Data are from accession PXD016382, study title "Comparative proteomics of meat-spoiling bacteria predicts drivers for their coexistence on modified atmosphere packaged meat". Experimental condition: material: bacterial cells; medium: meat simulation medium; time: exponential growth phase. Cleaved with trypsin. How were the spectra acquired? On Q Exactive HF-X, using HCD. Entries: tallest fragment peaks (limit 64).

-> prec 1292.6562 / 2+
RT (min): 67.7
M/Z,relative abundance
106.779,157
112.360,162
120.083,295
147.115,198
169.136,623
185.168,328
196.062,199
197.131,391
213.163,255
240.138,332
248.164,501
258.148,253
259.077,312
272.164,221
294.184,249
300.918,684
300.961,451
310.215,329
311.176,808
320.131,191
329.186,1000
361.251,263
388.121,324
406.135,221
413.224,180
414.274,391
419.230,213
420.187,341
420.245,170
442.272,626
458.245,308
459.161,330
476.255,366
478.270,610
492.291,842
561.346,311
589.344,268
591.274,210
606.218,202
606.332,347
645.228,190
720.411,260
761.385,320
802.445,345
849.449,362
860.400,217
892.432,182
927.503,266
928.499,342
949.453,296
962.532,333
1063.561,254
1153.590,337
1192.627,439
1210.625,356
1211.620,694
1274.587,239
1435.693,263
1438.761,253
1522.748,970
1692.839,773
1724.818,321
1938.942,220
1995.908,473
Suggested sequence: GISALFGDMGLSNEETIEEVMLTK (prob. 90%)
Molecular formula: C111H182N26O40S2; Theoretical neutral mass: 2583.2448 Da; Mass error: +20.5 ppm; Share of listed intensity explained: 45%; Source protein: Chromosome partitioning protein ParB (parB, A0A1D2LMS2); Residues: 8-31; Precursor neutral mass: 2583.298 Da
Peak annotations: 147.12: y1, 248.16: y2, 361.25: y3, 492.29: y4, 720.41: y6, 849.45: y7, 962.53: y8, 1192.63: y10, 1522.75: y13, 1692.84: y15, 1938.94: y17, 258.15: b3, 329.19: b4, 442.27: b5, 589.34: b6, 761.39: b8, 892.43: b9, 949.45: b10, 240.14: b3-H2O, 311.18: b4-H2O, 414.27: a5, 561.35: a6, 272.16: int ISA, 120.08: immonium F